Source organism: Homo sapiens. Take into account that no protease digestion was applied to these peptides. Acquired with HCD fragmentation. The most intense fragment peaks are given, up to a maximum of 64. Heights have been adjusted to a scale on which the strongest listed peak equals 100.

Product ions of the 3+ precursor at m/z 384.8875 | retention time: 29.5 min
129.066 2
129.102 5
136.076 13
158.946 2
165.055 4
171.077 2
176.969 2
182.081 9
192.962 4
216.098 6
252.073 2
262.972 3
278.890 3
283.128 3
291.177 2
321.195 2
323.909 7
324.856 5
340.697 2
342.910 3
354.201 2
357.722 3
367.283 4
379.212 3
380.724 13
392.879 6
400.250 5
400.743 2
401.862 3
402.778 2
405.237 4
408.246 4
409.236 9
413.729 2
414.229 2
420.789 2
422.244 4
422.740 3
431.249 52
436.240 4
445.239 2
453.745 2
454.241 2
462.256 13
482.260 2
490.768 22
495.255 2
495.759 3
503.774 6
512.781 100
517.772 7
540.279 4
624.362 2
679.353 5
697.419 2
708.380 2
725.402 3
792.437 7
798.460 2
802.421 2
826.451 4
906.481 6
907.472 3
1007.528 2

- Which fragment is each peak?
  136.076 [Imm-Y]; 182.081 [y1+]; 216.098 [int. TN]; 283.128 [y2+]; 379.212 [precursor-NH3+++]; 405.237 [y6++]; 453.745 [y7-NH3++]; 462.256 [y7++]; 503.774 [y8-H2O++]; 512.781 [y8++]; 540.279 [y4+]; 679.353 [y5-NH3+]; 792.437 [y6-NH3+]; 906.481 [y7-NH3+]; 1007.528 [y8-NH3+]

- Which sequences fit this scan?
  KTNLRRTTY, very high

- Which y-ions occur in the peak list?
  y1, y2, y4, y6, y7 and y8.